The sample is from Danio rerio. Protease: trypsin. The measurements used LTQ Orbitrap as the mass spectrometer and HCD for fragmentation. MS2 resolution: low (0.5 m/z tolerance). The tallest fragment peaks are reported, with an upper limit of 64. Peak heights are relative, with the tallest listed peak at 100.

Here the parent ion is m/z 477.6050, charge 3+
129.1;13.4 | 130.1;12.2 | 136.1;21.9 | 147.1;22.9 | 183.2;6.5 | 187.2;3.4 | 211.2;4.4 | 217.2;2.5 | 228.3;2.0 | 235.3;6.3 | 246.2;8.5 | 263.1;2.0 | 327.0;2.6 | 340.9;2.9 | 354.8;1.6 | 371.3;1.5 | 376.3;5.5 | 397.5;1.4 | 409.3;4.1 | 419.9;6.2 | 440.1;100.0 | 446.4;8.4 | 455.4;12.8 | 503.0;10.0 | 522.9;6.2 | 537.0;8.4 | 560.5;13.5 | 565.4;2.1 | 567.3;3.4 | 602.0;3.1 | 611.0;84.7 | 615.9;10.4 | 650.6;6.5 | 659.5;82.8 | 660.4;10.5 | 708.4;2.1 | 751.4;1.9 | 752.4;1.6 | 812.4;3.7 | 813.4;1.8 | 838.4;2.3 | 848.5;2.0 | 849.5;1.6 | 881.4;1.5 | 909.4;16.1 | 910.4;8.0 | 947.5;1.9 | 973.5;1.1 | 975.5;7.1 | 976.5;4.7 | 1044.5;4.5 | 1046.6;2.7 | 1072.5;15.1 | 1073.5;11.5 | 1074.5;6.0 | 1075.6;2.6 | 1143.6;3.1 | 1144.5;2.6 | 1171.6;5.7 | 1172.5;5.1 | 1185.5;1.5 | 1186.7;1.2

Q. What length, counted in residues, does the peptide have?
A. Number of residues: 13.

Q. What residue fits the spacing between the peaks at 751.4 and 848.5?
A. Gap 97.1: proline (P), residue mass 97.1.

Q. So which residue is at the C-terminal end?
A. K, that is, lysine.

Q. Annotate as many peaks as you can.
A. 147.1 [y_1 +K]; 246.2 [y_2 +V]; 567.3 [y_5 +SAY]; 751.4 [y_7 +LA]; 376.3 [y_7++]; 848.5 [y_8 +P]; 560.5 [y_10++ +DR]; 611.0 [y_11++ +T]; 659.5 [y_12++ +P]; 440.1 [y_12+++]; 211.2 [b_2 +LP]; 340.9 [b_6++]; 1185.5 [b_11]; 129.1 [y_1-H2O]; 228.3 [y_2-H2O]; 602.0 [y_11-H2O++]; 565.4 [b_5-H2O]; 183.2 [a_2]; 503.0 [y_9++ or b_10-H2O++]; 136.1 [imm. Y]; 1186.7 [b_11 13C]

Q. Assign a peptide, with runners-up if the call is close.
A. LPTDRPLASAYVK
Assignment confidence: very strong, 99%